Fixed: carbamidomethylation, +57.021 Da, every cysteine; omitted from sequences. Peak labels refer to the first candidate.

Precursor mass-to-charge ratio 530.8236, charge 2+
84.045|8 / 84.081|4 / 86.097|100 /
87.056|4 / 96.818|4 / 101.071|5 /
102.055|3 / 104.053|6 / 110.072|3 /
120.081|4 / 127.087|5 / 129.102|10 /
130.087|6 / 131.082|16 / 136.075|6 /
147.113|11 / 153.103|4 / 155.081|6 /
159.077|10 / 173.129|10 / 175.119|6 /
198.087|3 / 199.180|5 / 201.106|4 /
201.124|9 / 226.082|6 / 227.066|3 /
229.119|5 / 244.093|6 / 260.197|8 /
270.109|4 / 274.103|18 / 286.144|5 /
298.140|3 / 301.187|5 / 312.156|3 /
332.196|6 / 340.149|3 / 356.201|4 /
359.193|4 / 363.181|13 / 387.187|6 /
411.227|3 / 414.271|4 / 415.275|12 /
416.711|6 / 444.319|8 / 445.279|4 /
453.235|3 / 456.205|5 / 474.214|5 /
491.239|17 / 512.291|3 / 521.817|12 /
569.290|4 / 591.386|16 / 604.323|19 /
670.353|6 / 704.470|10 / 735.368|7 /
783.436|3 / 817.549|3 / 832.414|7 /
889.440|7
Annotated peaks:
- 84.05: Imm-Q-NH3
- 84.08: Imm-K-NH3
- 86.10: Imm-L/I
- 101.07: a1
- 120.08: Imm-F
- 129.10: y1-H2O
- 130.09: y1-NH3
- 147.11: y1
- 201.12: DI-CO internal
- 226.08: b2-H2O
- 227.07: b2-NH3
- 229.12: DI internal
- 244.09: b2
- 260.20: y2
- 332.20: IFA internal
- 340.15: b3-NH3
- 444.32: y4
- 445.28: IIFA internal
- 453.24: b4-NH3
- 521.82: p-H2O^2
- 591.39: y5
- 670.35: b6-H2O
- 704.47: y6
- 783.44: b7-H2O
- 817.55: y7
Match: QDIIFAILK (0.99)
PTMs: none; Calculated monoisotopic mass: 1059.6328 Da; Precursor mass error: -0.2 ppm; Share of listed intensity explained: 50%; Bonds covered: 6 of 8; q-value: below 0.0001; Protein's organism: Escherichia coli; Order taken from the database: Q1-D2, A6-I7
Looks chimeric with: SADLISIGPMLQGMR, charge 3, m/z 530.28; its peaks: b2 159.08, y1 175.12, b3 274.10, y3 363.18, b4 387.19, y4 491.24, y5 604.32, y6 735.37, y7 832.41, y8 889.44

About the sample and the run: Species of origin: Escherichia coli. SDT lysis at 95 °C, FASP tryptic digestion; 400 ng peptides on a C18 precolumn and 50 cm PepMap C18 EASY-Spray column, 140 min gradient, Q Exactive Plus, MS1 resolution 70,000. Sample conditions: strain: K-12; material: cell pellet; medium: M9 minimal medium with glucose. The digest was prepared with trypsin. Acquisition: HCD on Q Exactive Plus.